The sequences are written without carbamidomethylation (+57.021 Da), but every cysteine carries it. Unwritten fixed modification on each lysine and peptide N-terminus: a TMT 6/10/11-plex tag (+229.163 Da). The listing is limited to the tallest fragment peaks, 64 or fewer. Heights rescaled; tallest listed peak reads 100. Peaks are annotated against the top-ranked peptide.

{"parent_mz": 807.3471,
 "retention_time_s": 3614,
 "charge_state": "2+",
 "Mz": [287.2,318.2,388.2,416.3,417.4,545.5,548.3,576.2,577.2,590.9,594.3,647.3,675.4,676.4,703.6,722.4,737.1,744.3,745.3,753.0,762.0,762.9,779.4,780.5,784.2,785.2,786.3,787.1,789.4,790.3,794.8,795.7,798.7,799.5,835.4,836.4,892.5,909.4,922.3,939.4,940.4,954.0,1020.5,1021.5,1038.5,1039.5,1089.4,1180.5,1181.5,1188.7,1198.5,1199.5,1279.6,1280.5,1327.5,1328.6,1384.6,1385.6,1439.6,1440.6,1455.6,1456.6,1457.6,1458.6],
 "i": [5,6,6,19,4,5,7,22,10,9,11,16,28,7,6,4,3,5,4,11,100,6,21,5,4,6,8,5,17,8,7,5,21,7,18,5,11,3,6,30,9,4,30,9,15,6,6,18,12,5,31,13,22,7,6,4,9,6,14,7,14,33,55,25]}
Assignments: 594.3 = y4 | 722.4 = y5 +Q | 779.4 = y6 +G | 939.4 = y7 +C | 1038.5 = y8 +V | 1198.5 = y9 +C | 1327.5 = y10 +E | 287.2 = b1 +G | 416.3 = b2 +E | 675.4 = b4 +CV | 835.4 = b5 +C | 892.5 = b6 +G | 1020.5 = b7 +Q | 1180.5 = b8 +C | 1279.6 = b9 +V | 1439.6 = b10 +C | 318.2 = y2-NH3 | 922.3 = y7-NH3 | 388.2 = a2 | 548.3 = a3 | 647.3 = a4 | 576.2 = b3 or y4-H2O | 417.4 = b2 isotope | 676.4 = b4 isotope | 780.5 = y6 isotope | 836.4 = b5 isotope | 940.4 = y7 isotope | 1021.5 = b7 isotope | 1039.5 = y8 isotope | 1199.5 = y9 isotope | 1280.5 = b9 isotope | 1328.6 = y10 isotope | 1440.6 = b10 isotope
Likeliest peptide: GECVCGQCVCR (99%)
Modified residues: only the fixed ones; Theoretical neutral mass: 1612.6781 Da; Mass error: +0.9 ppm; Taxon: Homo sapiens; Order not fixed by the main ion series: none

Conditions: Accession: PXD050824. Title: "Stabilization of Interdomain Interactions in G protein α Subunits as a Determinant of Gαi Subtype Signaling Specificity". Derived from Homo sapiens. Protease for the digest: trypsin. Spectra from Orbitrap Fusion, fragmentation method CID. Low-resolution MS/MS; allow 0.5 m/z on fragment masses.